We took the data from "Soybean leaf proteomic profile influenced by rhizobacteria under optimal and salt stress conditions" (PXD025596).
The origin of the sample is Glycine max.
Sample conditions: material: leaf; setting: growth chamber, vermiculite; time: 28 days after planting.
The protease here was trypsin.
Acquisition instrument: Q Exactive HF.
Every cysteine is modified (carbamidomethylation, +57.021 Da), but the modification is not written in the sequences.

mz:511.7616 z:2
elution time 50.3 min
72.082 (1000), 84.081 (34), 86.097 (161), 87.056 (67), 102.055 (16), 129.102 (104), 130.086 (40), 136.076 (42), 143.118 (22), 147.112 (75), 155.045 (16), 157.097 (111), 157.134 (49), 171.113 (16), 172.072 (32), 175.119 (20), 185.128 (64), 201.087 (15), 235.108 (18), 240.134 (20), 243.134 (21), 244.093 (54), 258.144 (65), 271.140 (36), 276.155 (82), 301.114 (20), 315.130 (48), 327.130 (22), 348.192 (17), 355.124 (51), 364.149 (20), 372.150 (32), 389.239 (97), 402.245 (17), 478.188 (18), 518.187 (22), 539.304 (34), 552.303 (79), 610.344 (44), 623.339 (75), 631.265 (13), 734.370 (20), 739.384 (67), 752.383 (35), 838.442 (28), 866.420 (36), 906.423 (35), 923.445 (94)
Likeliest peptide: VGNEAYLEK - very strong, 99%
Modifications: none | Calculated mass: 1021.5080 Da | Precursor error: +0.6 ppm | Bond coverage: 8 of 8 | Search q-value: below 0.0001 | Neutral mass: 1021.509 Da | Order not fixed by the main ion series: none
What each peak is: [(72.08, "imm V"), (84.08, "imm K-NH3"), (86.10, "imm L/I"), (87.06, "imm N"), (102.06, "imm E"), (129.10, "a2"), (130.09, "y1-NH3"), (136.08, "imm Y"), (147.11, "y1"), (157.10, "b2"), (172.07, "internal GN"), (201.09, "internal EA"), (235.11, "internal AY"), (243.13, "internal LE"), (244.09, "internal NE"), (258.14, "y2-H2O"), (271.14, "b3"), (276.16, "y2"), (301.11, "internal GNE"), (315.13, "internal NEA"), (348.19, "internal AYL"), (364.15, "internal EAY"), (372.15, "internal GNEA"), (389.24, "y3"), (552.30, "y4"), (623.34, "y5"), (734.37, "y6-H2O"), (752.38, "y6"), (866.42, "y7"), (906.42, "y8-NH3"), (923.45, "y8")]